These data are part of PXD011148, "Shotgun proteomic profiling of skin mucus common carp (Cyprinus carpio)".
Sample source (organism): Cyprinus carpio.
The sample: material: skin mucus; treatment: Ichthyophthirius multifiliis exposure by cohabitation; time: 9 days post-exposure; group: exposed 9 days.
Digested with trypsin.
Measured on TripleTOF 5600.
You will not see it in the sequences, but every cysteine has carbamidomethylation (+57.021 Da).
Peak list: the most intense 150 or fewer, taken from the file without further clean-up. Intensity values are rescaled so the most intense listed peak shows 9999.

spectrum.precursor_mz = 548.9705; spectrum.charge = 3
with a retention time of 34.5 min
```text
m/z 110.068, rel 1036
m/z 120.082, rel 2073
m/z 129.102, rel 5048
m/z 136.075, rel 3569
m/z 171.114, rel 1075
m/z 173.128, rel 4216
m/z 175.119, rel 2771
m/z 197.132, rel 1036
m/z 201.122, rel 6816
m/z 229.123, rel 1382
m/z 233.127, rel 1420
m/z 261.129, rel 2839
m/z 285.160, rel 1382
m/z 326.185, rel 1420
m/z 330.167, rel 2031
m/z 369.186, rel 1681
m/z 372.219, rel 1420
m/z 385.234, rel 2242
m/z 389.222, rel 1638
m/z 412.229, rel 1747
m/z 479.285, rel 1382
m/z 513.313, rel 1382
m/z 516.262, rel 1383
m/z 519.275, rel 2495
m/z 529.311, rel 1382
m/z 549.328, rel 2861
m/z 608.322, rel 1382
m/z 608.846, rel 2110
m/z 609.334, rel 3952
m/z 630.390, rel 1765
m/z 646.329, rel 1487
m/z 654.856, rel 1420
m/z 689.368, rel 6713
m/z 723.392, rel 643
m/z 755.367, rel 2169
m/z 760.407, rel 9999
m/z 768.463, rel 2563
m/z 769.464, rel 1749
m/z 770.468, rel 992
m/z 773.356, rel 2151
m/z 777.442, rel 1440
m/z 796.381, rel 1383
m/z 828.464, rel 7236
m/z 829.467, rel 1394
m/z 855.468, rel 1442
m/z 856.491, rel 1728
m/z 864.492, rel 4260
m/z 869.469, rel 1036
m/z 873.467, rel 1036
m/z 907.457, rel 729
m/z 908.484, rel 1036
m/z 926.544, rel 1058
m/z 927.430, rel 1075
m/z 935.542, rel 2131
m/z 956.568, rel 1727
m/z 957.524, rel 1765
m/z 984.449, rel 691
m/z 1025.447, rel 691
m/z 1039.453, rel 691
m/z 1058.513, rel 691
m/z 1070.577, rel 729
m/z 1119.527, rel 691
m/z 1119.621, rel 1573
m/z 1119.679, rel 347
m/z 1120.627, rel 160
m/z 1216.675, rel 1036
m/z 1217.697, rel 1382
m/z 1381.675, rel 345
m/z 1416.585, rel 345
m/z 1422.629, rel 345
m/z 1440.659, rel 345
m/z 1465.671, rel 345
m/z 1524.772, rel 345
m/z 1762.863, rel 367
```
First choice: TVEVPYKGPVEATVR (prob. 0.99)
Mods: none | Elemental formula: C74H121N19O23 | Monoisotopic mass: 1643.8883 Da | Precursor mass error: +0.8 ppm | Matched intensity: 27% | Bond coverage: 8 of 14 | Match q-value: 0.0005 | Order not shown by the fragments: T1-V2, G8-V10, E11-V14
Fragment matches: 175.119 (y1) | 828.464 (y8) | 956.568 (y9) | 1119.621 (y10) | 1216.675 (y11) | 608.846 (y11^2) | 201.122 (b2) | 330.167 (b3) | 1070.577 (b10) | 173.128 (a2) | 389.222 (internal-PYK) | 136.075 (immonium Y) | 829.467 (y8 isotope) | 1120.627 (y10 isotope)